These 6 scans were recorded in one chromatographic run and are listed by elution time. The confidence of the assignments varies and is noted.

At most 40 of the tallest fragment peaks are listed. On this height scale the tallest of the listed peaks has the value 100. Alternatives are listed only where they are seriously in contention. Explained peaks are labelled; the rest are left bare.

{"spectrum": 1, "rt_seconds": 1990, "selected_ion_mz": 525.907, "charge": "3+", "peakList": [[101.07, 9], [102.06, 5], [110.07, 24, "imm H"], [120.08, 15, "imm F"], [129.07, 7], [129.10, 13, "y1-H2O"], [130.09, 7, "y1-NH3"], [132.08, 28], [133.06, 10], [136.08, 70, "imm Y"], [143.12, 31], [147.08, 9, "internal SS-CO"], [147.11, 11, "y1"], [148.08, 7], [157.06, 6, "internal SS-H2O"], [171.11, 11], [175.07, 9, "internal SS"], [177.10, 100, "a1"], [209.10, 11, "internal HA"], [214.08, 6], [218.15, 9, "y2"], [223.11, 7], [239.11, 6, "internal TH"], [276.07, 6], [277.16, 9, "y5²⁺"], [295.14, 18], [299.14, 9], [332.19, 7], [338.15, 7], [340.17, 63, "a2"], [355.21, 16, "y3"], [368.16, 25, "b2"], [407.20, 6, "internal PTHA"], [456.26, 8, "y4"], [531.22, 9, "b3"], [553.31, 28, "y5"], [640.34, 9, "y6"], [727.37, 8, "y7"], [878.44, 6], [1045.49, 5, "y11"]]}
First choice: [Carbamidomethyl]-FYYSSGSSSPTHAK
Probability correct: 70%
Observed mass: 1574.699 Da

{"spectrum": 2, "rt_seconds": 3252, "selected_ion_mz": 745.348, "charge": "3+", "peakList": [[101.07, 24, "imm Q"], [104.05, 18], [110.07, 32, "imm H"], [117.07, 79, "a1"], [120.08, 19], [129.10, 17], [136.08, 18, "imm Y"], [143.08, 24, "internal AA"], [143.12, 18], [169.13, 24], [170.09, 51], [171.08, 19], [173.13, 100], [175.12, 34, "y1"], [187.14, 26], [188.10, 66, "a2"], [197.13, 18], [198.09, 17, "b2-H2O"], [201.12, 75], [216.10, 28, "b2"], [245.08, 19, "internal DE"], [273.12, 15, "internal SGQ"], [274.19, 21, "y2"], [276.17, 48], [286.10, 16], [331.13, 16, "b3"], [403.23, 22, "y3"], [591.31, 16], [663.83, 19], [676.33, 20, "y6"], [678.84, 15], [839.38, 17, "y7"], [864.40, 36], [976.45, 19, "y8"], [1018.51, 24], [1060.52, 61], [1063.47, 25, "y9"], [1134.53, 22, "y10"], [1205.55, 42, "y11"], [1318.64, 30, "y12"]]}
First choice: [Carbamidomethyl]-SADESGQALLAASHYASDEVR
Probability correct: 75%
Observed mass: 2233.022 Da

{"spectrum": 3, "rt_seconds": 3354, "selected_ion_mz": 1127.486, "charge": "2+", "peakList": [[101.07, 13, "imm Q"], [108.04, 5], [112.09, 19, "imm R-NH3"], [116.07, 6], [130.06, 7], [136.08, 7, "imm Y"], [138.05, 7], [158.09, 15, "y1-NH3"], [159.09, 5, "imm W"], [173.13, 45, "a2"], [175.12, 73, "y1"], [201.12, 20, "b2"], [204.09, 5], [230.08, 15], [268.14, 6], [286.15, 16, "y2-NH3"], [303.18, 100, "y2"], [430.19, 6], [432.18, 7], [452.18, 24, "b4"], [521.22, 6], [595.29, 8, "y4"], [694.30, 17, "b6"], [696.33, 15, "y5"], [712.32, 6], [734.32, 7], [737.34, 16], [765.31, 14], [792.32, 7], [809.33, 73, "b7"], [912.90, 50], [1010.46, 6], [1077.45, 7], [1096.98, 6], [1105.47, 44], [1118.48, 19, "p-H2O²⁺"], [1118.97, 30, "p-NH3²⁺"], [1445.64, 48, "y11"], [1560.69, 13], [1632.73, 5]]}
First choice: TVNDLEDSYGQQWTYEQR, carrying a sodium ion in place of a proton (+21.982 Da) at an undetermined site
Probability correct: 90%
From protein: Sodium/potassium-transporting ATPase subunit alpha-3 (Atp1a3, Q6PIC6)
Protein positions: 884-901
Observed mass: 2252.957 Da

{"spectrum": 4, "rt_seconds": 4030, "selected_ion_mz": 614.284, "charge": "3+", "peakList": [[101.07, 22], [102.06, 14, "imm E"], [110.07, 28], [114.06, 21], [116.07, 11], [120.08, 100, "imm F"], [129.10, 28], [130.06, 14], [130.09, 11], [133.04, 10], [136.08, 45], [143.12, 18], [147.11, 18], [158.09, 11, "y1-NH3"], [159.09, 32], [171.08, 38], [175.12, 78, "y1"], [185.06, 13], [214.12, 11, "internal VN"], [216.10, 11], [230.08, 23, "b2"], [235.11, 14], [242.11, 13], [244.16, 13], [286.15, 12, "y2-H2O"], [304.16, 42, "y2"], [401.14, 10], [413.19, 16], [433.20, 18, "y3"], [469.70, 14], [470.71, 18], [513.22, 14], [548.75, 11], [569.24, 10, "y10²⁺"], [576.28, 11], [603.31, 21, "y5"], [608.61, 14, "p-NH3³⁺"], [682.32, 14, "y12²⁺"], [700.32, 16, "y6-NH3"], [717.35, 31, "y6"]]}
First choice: DNFTLIPEGVNGIEER and a calcium ion in place of two protons (+37.947 Da), position not fixed by the fragments
Probability correct: 90%
Observed mass: 1839.830 Da

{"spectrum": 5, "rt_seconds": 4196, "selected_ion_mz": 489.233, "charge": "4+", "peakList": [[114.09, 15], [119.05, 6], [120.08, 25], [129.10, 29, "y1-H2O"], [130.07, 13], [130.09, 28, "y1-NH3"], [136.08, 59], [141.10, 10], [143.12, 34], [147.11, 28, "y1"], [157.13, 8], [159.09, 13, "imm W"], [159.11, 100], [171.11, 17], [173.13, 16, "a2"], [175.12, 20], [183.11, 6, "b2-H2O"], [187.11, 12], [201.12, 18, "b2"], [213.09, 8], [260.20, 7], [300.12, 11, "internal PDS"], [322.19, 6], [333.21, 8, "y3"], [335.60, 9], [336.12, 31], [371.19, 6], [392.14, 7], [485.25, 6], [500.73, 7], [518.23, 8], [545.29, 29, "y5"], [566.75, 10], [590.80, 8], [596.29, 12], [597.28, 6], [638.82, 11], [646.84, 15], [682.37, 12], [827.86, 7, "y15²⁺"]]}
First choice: ISVGSDADLVIWDPDSVK with a calcium ion in place of two protons (+37.947 Da) (unlocalised)
Probability correct: 40%
Observed mass: 1952.903 Da

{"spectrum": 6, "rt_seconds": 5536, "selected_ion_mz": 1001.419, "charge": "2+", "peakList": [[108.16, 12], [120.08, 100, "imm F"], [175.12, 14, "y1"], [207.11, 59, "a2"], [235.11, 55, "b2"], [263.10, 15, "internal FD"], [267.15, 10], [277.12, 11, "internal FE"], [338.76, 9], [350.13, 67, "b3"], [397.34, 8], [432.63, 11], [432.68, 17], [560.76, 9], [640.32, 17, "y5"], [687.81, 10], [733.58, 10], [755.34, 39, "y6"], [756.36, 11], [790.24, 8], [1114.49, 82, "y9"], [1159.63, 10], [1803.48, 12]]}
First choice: SFDFFEDPFDDFFGNR
Probability correct: 90%
Chemical formula: C95H116N20O29
From protein: DnaJ homolog subfamily B member 6 (Dnajb6, O54946)
Protein positions: 112-127
Observed mass: 2000.823 Da
Peptide ends: one end was not made by the enzyme

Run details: The sample material stems from Mus musculus. Sample conditions: strain: C57BL/6J; material: hippocampus; time: 7 days after status epilepticus induction. Digestion of the proteins employed trypsin. MS used: Q Exactive.